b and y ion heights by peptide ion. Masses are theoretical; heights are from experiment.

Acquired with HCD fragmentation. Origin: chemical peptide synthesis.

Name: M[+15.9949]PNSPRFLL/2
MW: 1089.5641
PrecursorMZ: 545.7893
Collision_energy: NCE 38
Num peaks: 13
132.102 29 y1
245.095 17 b2
245.186 9 y2
323.208 1 y5(2+)
350.166 5 b6(2+)
359.138 4 b3
446.170 2 b4
472.272 13 y8(2+)
548.355 10 y4
645.408 84 y5
732.440 98 y6
846.483 100 y7
943.536 74 y8

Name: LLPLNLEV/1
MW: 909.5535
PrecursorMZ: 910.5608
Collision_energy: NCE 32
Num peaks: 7
227.175 21 b2
247.129 11 y2
324.228 29 b3
474.256 12 y4
551.355 30 b5
664.439 12 b6
684.393 100 y6

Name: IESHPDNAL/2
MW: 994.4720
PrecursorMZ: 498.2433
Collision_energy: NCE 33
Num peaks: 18
132.102 100 y1
203.139 25 y2
243.134 29 b2
317.182 2 y3
330.166 2 b3
340.156 5 b6(2+)
397.177 26 b7(2+)
432.209 1 y4
432.696 4 b8(2+)
467.225 57 b4
529.262 44 y5
564.278 2 b5
666.321 4 y6
679.305 17 b6
753.353 17 y7
793.348 81 b7
864.385 56 b8
882.395 17 y8

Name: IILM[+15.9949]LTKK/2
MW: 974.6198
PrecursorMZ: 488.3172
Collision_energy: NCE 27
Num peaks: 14
147.113 10 y1
227.175 49 b2
275.208 4 y2
340.259 4 b3
375.233 29 y6(2+)
376.255 5 y3
431.775 28 y7(2+)
487.295 5 b4
489.340 8 y4
600.379 2 b5
636.375 16 y5
701.427 2 b6
749.459 100 y6
862.543 16 y7

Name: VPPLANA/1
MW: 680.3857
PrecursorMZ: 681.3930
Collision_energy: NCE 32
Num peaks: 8
197.128 24 b2
275.135 3 y3
294.181 10 b3
407.265 11 b4
478.302 21 b5
485.272 18 y5
582.325 100 y6
592.345 5 b6

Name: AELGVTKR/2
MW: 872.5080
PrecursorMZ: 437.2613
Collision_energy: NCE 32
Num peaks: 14
175.119 45 y1
201.087 48 b2
252.169 3 y4(2+)
280.679 8 y5(2+)
303.214 5 y2
314.171 1 b3
337.221 29 y6(2+)
371.193 1 b4
401.743 4 y7(2+)
404.262 27 y3
503.330 13 y4
560.352 100 y5
673.436 72 y6
802.478 5 y7